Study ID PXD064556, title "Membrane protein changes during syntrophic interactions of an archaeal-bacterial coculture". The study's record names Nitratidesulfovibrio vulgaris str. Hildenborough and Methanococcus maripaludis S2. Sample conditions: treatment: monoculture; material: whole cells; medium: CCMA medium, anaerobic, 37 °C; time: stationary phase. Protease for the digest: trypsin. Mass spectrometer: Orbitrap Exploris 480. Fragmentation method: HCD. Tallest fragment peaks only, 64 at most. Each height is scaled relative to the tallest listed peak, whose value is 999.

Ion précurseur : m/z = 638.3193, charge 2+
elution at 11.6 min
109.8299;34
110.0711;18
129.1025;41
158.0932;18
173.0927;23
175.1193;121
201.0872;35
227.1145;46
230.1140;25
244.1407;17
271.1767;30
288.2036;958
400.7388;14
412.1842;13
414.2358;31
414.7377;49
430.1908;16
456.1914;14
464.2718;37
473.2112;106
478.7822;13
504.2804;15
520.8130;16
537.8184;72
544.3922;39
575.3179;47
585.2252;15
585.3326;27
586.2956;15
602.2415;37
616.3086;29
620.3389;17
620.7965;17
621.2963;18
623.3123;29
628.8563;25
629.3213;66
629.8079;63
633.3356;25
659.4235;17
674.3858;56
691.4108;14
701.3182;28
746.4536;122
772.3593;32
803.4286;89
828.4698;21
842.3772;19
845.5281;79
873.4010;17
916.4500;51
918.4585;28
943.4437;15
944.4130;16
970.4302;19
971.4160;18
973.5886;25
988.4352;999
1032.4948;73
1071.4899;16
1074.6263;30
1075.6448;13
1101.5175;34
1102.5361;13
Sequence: SRNDEVATDLR
P(correct): 99%
Calculated monoisotopic mass: 1274.6215 Da
Precursor mass error: +2.0 ppm
Matched intensity: 72%
Protein's organism: Methanococcus maripaludis
Precursor neutral mass: 1274.624 Da
Order taken from the database: S1-R2
What each peak is:
158.09,y1-NH3
173.09,int(AT)
175.12,y1
227.11,b2-NH3
244.14,b2
271.18,y2-NH3
288.20,y2
473.21,b4
504.28,y4
575.32,y5
585.23,b5-NH3
586.30,y10-NH3 2+
629.32,precursor-H2O 2+
629.81,precursor-NH3 2+
674.39,y6
701.32,b6
772.36,b7
803.43,y7
873.40,b8
918.46,y8
970.43,b9-H2O
971.42,b9-NH3
988.44,b9
1032.49,y9
1101.52,b10